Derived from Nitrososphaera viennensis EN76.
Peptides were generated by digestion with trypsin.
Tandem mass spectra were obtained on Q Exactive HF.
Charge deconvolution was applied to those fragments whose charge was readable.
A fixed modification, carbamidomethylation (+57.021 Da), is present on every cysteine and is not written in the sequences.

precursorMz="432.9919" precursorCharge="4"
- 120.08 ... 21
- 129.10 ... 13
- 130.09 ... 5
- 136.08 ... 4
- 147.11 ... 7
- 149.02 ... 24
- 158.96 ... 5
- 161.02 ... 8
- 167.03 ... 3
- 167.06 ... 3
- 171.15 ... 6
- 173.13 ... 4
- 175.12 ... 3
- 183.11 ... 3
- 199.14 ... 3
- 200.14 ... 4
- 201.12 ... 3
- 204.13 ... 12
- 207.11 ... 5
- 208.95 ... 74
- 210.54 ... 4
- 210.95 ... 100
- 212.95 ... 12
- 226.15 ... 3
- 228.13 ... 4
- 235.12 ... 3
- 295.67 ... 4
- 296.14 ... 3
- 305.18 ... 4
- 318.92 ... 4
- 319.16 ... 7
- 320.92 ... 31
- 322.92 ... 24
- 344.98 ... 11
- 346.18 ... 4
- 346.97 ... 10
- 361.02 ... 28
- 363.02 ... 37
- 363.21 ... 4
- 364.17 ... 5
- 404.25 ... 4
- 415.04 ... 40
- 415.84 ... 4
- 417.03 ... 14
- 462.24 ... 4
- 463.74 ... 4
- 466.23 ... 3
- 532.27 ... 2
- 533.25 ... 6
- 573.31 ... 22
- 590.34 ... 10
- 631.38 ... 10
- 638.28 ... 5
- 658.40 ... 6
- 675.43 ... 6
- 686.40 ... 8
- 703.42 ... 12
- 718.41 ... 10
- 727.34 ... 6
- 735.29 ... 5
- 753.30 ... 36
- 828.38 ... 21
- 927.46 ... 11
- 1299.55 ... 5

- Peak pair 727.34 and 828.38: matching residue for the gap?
  gap=101.04; residue=threonine (T); residue mass=101.05

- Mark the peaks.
  129.10 y(1)-H2O+; 130.09 y(1)-NH3+; 147.11 y(1)+; 204.13 y(2)+; 226.15 b(2)+; 295.67 b(5)++; 319.16 y(3)+; 346.18 b(3)-NH3+; 363.21 b(3)+; 364.17 y(7)++; 533.25 y(5)+; 573.31 b(5)-NH3+; 590.34 b(5)+; 675.43 a(6)+; 686.40 b(6)-NH3+; 703.42 b(6)+; 727.34 y(7)+; 828.38 y(8)+; 927.46 y(9)+

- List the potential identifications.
  #1 KPHLNIVVTGHVDN(deam)GK: secure

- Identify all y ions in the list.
  y1, y2, y3, y5, y7, y8 and y9.

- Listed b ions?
  b2, b3, b5 and b6.

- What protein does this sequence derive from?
  Elongation factor 1-alpha (ef1a, A0A060HQ54), residues 6 to 21.